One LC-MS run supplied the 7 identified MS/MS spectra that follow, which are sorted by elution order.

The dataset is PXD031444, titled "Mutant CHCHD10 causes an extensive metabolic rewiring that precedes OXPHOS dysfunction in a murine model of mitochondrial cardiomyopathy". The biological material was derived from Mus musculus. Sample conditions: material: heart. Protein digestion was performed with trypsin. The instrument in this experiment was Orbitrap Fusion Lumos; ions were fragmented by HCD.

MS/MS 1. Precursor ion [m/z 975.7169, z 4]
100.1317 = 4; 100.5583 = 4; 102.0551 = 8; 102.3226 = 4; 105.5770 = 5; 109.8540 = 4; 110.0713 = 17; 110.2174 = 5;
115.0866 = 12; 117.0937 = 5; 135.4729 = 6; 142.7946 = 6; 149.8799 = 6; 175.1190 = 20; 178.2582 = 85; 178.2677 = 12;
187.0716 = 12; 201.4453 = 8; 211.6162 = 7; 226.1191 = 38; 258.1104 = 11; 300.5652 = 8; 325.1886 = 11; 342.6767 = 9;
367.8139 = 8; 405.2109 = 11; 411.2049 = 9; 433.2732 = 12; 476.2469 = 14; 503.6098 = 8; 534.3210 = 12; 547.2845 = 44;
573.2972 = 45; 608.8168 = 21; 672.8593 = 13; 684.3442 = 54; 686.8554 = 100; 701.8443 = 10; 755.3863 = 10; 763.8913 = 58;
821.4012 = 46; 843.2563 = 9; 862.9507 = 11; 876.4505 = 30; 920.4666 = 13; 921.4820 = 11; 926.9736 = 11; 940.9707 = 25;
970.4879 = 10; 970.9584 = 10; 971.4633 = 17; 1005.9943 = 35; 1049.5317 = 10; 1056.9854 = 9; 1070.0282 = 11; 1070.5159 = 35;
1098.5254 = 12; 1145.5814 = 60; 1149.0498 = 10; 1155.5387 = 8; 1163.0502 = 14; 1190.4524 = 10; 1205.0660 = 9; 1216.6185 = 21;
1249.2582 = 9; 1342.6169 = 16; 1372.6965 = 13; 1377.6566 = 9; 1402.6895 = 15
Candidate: [TMTpro]-QTPERPTEEPGPQEEEGETAGEAPQVHHAATER as its M+1 isotope - 99%
Marked peaks: 175.1190 y1, 405.2109 y3, 476.2469 y4, 547.2845 y5, 684.3442 y6, 342.6767 y6^2, 821.4012 y7, 411.2049 y7^2, 920.4666 y8, 1145.5814 y10, 573.2972 y10^2, 1216.6185 y11, 608.8168 y11^2, 1402.6895 y13, 701.8443 y13^2, 433.2732 b1, 534.3210 b2, 1372.6965 b9, 686.8554 b9^2, 763.8913 b11^2, 876.4505 b13^2, 940.9707 b14^2, 1098.5254 b17^2, 1163.0502 b18^2, 755.3863 b11-NH3^2, 1205.0660 b19-NH3^2, 970.9584 parent-H2O^4, 187.0716 int(EG), 226.1191 int(PQ), 258.1104 int(QE), 325.1886 int(PQV), 102.0551 imm. E, 110.0713 imm. H

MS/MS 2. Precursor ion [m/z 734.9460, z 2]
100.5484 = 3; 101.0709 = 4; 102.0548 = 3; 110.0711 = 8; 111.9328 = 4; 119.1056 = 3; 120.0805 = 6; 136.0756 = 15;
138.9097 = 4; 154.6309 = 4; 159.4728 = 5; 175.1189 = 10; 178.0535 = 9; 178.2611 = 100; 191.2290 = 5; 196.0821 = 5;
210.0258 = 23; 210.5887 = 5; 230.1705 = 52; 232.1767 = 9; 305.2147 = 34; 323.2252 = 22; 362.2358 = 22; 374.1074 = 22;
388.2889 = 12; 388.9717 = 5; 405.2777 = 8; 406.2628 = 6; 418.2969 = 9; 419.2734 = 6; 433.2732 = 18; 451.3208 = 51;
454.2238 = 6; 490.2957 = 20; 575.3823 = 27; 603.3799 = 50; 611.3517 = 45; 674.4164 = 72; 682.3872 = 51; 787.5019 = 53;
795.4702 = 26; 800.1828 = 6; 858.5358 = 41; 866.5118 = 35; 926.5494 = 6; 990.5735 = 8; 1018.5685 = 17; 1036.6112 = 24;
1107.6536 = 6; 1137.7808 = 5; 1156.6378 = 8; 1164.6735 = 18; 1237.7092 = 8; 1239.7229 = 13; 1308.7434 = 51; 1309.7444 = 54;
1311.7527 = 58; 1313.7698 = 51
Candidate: [TMTpro]-GAGIALAC[Carbamidomethyl]K[TMTpro] - 99%
Marked peaks: 451.3208 y1, 611.3517 y2, 682.3872 y3, 795.4702 y4, 866.5118 y5, 1036.6112 y7, 1107.6536 y8, 362.2358 b1, 433.2732 b2, 490.2957 b3, 603.3799 b4, 674.4164 b5, 787.5019 b6, 858.5358 b7, 1018.5685 b8, 405.2777 a2, 575.3823 a4, 990.5735 a8, 305.2147 cleaved tag

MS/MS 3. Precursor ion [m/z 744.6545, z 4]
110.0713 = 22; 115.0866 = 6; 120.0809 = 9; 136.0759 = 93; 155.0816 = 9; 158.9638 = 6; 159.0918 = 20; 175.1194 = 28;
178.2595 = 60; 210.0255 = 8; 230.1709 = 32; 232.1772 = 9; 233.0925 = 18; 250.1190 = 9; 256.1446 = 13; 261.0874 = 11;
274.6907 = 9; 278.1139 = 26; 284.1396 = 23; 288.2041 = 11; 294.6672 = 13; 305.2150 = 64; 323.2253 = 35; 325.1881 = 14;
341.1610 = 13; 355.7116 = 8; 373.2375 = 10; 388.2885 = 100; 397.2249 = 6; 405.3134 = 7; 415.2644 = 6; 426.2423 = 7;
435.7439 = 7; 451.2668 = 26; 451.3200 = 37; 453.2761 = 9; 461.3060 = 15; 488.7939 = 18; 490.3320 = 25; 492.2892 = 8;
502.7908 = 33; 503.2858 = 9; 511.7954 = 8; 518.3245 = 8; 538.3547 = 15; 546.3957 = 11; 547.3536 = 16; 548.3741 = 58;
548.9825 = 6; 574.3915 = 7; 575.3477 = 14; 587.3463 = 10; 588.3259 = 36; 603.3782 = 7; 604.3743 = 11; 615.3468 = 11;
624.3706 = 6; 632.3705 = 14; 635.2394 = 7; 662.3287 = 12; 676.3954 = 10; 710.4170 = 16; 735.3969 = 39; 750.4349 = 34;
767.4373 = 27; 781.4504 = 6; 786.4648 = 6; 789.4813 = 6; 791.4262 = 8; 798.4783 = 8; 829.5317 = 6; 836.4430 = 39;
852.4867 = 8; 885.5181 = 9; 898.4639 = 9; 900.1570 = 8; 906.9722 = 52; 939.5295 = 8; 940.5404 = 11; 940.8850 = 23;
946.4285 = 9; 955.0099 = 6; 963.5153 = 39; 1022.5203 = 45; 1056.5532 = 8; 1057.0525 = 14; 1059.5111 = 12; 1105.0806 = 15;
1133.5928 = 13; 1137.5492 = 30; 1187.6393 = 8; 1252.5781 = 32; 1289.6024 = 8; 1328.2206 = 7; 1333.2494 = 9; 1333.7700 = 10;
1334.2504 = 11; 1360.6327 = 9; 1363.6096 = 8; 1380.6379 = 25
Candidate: YNK[TMTpro]GPWLK[TMTpro]QDDWTFHYLR - 99%
Marked peaks: 175.1194 y1, 288.2041 y2, 451.2668 y3, 588.3259 y4, 294.6672 y4^2, 735.3969 y5, 836.4430 y6, 1022.5203 y7, 1137.5492 y8, 1252.5781 y9, 1380.6379 y10, 906.9722 y11^2, 963.5153 y12^2, 1056.5532 y13^2, 1105.0806 y14^2, 1133.5928 y15^2, 900.1570 y16^3, 278.1139 b2, 710.4170 b3, 355.7116 b3^2, 767.4373 b4, 798.4783 b8^2, 575.3477 b9^3, 1363.6096 y10-NH3, 898.4639 y11-NH3^2, 955.0099 y12-NH3^2, 261.0874 b2-NH3, 789.4813 b8-H2O^2, 250.1190 a2, 155.0816 int(GP), 256.1446 int(PW-CO), 284.1396 int(PW), 341.1610 int(GPW), 397.2249 int(PWL), 490.3320 int(K[TMTpro]G), 546.3957 int(LK[TMTpro]), 547.3536 int(NK[TMTpro]), 604.3743 int(NK[TMTpro]G), 676.3954 int(K[TMTpro]QD), 791.4262 int(K[TMTpro]QDD), 829.5317 int(PWLK[TMTpro]), 110.0713 imm. H, 120.0809 imm. F, 136.0759 imm. Y, 159.0918 imm. W, 305.2150 cleaved tag, 1057.0525 y13^2 M+1

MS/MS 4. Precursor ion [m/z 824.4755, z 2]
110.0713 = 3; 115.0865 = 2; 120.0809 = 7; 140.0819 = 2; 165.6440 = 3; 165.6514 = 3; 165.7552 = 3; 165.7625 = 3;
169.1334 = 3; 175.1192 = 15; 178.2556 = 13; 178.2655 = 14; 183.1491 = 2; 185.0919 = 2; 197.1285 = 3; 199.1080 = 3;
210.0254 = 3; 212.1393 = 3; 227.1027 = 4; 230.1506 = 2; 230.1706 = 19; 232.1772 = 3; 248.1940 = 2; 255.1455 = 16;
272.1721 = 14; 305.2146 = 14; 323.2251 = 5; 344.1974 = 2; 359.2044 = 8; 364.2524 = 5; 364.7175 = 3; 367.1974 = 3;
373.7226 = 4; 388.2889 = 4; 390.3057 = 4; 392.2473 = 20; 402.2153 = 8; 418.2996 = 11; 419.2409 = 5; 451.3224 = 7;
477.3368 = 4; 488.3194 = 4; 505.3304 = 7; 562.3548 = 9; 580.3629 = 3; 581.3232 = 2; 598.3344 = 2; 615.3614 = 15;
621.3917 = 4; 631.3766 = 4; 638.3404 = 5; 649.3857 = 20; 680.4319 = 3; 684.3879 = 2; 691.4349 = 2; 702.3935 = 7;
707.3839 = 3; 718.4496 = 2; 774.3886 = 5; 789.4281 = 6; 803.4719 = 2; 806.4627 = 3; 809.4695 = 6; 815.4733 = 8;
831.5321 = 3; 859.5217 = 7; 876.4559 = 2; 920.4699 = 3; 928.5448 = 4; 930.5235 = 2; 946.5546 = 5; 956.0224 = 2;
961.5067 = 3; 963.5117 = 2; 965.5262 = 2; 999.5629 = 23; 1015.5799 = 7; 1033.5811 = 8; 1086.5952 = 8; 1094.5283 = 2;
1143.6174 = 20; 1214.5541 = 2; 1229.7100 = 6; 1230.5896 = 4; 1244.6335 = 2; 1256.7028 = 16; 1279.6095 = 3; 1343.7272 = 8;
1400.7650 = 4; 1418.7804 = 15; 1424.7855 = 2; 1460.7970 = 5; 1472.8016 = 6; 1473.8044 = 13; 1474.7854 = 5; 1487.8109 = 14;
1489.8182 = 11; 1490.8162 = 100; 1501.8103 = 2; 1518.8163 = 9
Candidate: [TMTpro]-SLGSPLSSPVFPR - 99%
Marked peaks: 175.1192 y1, 272.1721 y2, 419.2409 y3, 615.3614 y5, 702.3935 y6, 789.4281 y7, 999.5629 y9, 1086.5952 y10, 1143.6174 y11, 1256.7028 y12, 392.2473 b1, 505.3304 b2, 562.3548 b3, 649.3857 b4, 859.5217 b6, 946.5546 b7, 1033.5811 b8, 1229.7100 b10, 255.1455 y2-NH3, 402.2153 y3-NH3, 598.3344 y5-NH3, 684.3879 y6-H2O, 631.3766 b4-H2O, 928.5448 b7-H2O, 1015.5799 b8-H2O, 364.2524 a1, 477.3368 a2, 621.3917 a4, 831.5321 a6, 815.4733 parent-H2O^2, 169.1334 int(PV-CO), 185.0919 int(SP), 197.1285 int(PV), 344.1974 int(PVF), 120.0809 imm. F, 305.2146 cleaved tag

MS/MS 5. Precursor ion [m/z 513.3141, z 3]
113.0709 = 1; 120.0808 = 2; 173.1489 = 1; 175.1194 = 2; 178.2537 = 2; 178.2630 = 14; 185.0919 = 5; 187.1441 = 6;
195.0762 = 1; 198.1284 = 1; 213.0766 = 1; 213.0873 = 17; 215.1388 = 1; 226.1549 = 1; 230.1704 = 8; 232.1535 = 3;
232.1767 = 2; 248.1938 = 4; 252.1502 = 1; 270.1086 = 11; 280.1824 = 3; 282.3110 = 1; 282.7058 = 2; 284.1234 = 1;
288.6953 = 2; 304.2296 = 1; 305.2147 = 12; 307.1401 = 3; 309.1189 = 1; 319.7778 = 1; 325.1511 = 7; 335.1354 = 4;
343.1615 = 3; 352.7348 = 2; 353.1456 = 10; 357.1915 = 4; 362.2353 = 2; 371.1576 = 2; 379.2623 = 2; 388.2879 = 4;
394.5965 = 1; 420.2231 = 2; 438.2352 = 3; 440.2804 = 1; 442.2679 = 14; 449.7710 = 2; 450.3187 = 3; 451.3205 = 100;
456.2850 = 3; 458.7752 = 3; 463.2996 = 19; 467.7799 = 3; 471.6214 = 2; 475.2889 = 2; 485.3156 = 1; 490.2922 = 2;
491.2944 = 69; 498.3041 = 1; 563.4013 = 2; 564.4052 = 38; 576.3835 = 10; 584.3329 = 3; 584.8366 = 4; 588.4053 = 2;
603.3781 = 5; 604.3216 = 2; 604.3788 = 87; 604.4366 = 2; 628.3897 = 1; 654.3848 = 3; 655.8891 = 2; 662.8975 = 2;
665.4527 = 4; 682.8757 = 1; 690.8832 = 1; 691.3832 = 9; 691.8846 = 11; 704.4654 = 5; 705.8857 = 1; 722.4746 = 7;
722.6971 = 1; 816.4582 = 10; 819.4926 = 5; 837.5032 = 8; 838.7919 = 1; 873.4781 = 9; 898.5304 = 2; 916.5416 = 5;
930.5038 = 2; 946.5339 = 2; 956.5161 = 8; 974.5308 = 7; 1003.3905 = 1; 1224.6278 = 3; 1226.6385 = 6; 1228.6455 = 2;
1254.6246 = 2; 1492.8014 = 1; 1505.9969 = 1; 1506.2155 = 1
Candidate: [TMTpro]-WLPN[Deamidated]GTLK[TMTpro] - 99%
Marked peaks: 451.3205 y1, 564.4052 y2, 282.7058 y2^2, 665.4527 y3, 722.4746 y4, 837.5032 y5, 467.7799 y6^2, 491.2944 b1, 604.3788 b2, 816.4582 b4, 873.4781 b5, 974.5308 b6, 704.4654 y4-H2O, 352.7348 y4-H2O^2, 819.4926 y5-H2O, 916.5416 y6-H2O, 458.7752 y6-H2O^2, 956.5161 b6-H2O, 463.2996 a1, 576.3835 a2, 946.5339 a6, 185.0919 int(PN[Deamidated]-CO), 187.1441 int(TL-CO), 213.0873 int(PN[Deamidated]), 215.1388 int(TL), 270.1086 int(PN[Deamidated]G), 371.1576 int(PN[Deamidated]GT), 305.2147 cleaved tag

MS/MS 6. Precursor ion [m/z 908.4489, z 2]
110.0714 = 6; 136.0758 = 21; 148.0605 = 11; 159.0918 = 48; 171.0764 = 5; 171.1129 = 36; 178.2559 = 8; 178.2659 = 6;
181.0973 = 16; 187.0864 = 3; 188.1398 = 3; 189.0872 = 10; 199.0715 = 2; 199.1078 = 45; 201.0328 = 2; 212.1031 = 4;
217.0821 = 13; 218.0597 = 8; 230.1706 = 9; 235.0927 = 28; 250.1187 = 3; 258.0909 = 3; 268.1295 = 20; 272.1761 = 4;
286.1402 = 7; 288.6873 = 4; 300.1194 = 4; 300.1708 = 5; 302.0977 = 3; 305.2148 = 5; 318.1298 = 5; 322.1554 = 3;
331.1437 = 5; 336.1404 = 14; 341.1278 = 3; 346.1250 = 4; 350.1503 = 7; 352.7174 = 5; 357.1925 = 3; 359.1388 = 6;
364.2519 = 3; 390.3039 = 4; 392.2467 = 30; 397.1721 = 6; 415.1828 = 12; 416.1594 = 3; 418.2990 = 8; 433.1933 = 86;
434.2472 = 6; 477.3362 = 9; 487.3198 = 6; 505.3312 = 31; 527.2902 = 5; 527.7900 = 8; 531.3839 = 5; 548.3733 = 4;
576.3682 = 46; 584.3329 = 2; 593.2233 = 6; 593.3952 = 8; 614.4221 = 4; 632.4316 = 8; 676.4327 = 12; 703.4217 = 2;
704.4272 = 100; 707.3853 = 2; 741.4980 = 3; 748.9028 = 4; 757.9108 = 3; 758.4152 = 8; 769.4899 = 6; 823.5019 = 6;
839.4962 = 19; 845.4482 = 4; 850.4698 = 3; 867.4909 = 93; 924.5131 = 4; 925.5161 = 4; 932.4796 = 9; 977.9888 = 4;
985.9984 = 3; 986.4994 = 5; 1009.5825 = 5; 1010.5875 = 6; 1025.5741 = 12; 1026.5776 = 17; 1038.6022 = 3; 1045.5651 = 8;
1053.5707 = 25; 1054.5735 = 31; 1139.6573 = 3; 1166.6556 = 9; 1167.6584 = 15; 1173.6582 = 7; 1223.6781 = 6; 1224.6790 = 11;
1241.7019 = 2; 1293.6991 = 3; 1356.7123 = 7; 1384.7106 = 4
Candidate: [TMTpro]-SIAQYWLGC[Carbamidomethyl]PTSE - 99%
Marked peaks: 148.0605 y1, 235.0927 y2, 336.1404 y3, 433.1933 y4, 593.2233 y5, 392.2467 b1, 505.3312 b2, 576.3682 b3, 704.4272 b4, 867.4909 b5, 1053.5707 b6, 1166.6556 b7, 1223.6781 b8, 217.0821 y2-H2O, 318.1298 y3-H2O, 415.1828 y4-H2O, 487.3198 b2-H2O, 850.4698 b5-NH3, 364.2519 a1, 477.3362 a2, 548.3733 a3, 676.4327 a4, 839.4962 a5, 1025.5741 a6, 171.0764 int(TS-H2O), 171.1129 int(LG), 181.0973 int(PT-H2O), 189.0872 int(TS), 199.1078 int(PT), 218.0597 int(GC[Carbamidomethyl]), 258.0909 int(C[Carbamidomethyl]P), 268.1295 int(PTS-H2O), 272.1761 int(WL-CO), 286.1402 int(PTS), 300.1708 int(WL), 322.1554 int(YW-CO), 331.1437 int(LGC[Carbamidomethyl]), 341.1278 int(C[Carbamidomethyl]PT-H2O), 350.1503 int(YW), 357.1925 int(WLG), 359.1388 int(C[Carbamidomethyl]PT), 416.1594 int(GC[Carbamidomethyl]PT), 136.0758 imm. Y, 159.0918 imm. W, 305.2148 cleaved tag, 1054.5735 b6 M+1

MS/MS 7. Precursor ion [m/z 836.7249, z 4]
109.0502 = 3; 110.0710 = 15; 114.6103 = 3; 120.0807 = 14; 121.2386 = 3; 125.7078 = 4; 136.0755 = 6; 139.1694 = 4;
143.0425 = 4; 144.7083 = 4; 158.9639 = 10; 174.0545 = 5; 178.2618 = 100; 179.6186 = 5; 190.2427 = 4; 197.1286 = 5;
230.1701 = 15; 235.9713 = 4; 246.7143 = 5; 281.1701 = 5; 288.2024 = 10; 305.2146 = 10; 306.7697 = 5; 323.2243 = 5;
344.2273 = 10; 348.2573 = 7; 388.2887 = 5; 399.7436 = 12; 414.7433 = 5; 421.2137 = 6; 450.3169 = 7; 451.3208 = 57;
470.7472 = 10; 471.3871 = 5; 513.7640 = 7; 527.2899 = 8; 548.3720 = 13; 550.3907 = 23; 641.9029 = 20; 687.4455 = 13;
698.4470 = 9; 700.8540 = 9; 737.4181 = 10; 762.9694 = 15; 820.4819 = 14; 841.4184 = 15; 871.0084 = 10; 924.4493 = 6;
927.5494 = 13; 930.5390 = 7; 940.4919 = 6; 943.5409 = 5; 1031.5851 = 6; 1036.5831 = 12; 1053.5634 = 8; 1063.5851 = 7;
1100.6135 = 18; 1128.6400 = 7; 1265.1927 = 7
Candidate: [TMTpro]-FGLDLK[TMTpro]LEDTLW[Dioxidation]AGLTDQHVK[TMTpro] - 85%
Marked peaks: 451.3208 y1, 550.3907 y2, 687.4455 y3, 344.2273 y3^2, 930.5390 y5, 1031.5851 y6, 737.4181 b4, 641.9029 b6^2, 698.4470 b7^2, 762.9694 b8^2, 820.4819 b9^2, 871.0084 b10^2, 927.5494 b11^2, 1036.5831 b12^2, 1100.6135 b14^2, 1265.1927 b17^2, 399.7436 y4-NH3^2, 1063.5851 b13-NH3^2, 110.0710 imm. H, 120.0807 imm. F, 305.2146 cleaved tag